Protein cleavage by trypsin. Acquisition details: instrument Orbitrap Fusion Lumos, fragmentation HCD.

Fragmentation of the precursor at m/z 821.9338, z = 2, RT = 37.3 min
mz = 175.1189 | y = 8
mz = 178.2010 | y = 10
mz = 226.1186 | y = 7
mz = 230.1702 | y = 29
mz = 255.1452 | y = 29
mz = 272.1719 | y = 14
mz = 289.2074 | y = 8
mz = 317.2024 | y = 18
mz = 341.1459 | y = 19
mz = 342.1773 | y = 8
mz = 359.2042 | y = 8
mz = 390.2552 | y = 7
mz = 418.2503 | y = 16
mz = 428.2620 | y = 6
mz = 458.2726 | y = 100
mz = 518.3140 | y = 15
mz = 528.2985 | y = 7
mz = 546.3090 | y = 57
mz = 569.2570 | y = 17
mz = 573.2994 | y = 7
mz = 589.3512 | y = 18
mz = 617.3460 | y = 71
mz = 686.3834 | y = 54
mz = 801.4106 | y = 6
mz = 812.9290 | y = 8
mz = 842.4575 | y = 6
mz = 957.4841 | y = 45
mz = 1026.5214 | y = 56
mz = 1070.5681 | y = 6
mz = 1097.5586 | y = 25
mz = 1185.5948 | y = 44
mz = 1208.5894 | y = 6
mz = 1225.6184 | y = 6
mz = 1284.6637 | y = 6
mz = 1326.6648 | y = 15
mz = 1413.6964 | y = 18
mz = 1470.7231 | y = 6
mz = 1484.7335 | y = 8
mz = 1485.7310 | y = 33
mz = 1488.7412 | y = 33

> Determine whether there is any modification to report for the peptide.
Yes. Modification entry: a TMT 6/10/11-plex tag on the N-terminus.

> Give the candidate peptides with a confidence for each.
[TMT6plex]-STQAPQDIDVSPR
Estimated probability: 0.99

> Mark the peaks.
175.1189 -> y1 +R; 272.1719 -> y2 +P; 359.2042 -> y3 +S; 458.2726 -> y4 +V; 573.2994 -> y5 +D; 686.3834 -> y6 +I; 801.4106 -> y7 +D; 1026.5214 -> y9 +PQ; 1097.5586 -> y10 +A; 1225.6184 -> y11 +Q; 1326.6648 -> y12 +T; 317.2024 -> b1 +[TMT6plex]-S; 418.2503 -> b2 +T; 546.3090 -> b3 +Q; 617.3460 -> b4 +A; 842.4575 -> b6 +PQ; 957.4841 -> b7 +D; 1070.5681 -> b8 +I; 1185.5948 -> b9 +D; 1284.6637 -> b10 +V; 255.1452 -> y2-NH3; 342.1773 -> y3-NH3; 1208.5894 -> y11-NH3; 528.2985 -> b3-H2O; 289.2074 -> a1; 390.2552 -> a2; 518.3140 -> a3; 589.3512 -> a4; 812.9290 -> prec-H2O^2; 226.1186 -> internal PQ; 341.1459 -> internal PQD; 569.2570 -> internal PQDID; 230.1702 -> cleaved tag

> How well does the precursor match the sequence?
Since the calculated m/z is 821.9335, the error works out to +0.3 ppm.

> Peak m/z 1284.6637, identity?
Ion: b10. m/z: 1284.6637. Corresponds to the first 10 residues (STQAPQDIDV), charge 1+.

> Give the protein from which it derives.
Cytochrome P450 2A5 (Cyp2a5, P20852), residues 464 to 476.

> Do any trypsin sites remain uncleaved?
No site was missed.